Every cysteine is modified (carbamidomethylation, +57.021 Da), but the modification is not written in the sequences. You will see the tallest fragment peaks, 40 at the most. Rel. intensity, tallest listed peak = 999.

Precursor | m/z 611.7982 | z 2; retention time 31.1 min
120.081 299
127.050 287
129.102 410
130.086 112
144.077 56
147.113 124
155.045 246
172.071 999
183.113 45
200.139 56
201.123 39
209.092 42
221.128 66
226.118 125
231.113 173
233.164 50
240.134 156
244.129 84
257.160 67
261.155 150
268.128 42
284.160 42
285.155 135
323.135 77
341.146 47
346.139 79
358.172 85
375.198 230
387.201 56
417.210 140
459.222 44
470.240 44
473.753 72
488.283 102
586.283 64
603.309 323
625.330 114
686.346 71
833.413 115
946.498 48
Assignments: no ion series assigned
Leading candidate: no confident match
Observed mass: 1221.582 Da

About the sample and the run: Sample from Mus musculus. Sample details: strain: CD1; material: plasma; extract: heparin-bound fraction; health: normal pancreas. The digestion used trypsin. Acquisition instrument: Q Exactive.